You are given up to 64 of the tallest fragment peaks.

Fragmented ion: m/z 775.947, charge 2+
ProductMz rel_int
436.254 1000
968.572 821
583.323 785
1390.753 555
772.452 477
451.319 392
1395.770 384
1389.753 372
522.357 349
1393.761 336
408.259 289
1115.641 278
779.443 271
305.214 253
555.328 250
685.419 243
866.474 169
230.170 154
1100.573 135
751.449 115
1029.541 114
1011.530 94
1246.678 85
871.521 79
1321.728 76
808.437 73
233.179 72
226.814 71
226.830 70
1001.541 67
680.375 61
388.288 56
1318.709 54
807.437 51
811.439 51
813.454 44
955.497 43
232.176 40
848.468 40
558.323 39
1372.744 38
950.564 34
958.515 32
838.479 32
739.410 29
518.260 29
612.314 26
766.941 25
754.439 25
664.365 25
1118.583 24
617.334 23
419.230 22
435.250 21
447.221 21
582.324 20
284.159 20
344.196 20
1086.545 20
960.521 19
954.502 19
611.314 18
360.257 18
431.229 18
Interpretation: (+304.21)-MFPVSYAK(+304.21) (confident, 99%)
Intensity explained: 69%
Backbone bonds with an ion: 7 of 7
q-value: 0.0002
From protein: Fimbrial assembly protein (pilQ, Q6MPI6)
Position in protein: 412-419
Order taken from the database: none
Explained peaks:
- y1, 451.32
- y2, 522.36
- y3, 685.42
- y4, 772.45
- y5, 871.52
- y6, 968.57
- y7, 1115.64
- y7^2, 558.32
- b1, 436.25
- b2, 583.32
- b3, 680.38
- b4, 779.44
- b5, 866.47
- b6, 1029.54
- b7, 1100.57
- y4-H2O, 754.44
- y6-H2O, 950.56
- b5-H2O, 848.47
- b6-H2O, 1011.53
- a1, 408.26
- a2, 555.33
- a4, 751.45
- a5, 838.48
- a6, 1001.54
- parent-H2O^2, 766.94
- internal-PVS, 284.16
- internal-FPV, 344.20
- internal-FPVS, 431.23
- internal-PVSY, 447.22
- internal-PVSYA, 518.26
- tag ion, 305.21

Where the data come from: The biological source of the sample is Bdellovibrio bacteriovorus HD100. Sample details: strain: HD100 and K-12 MG1655; material: cell pellet; genotype: wild type; medium: Ca/HEPES buffer. Digestion of the proteins employed trypsin. The instrument used was Orbitrap Fusion Lumos.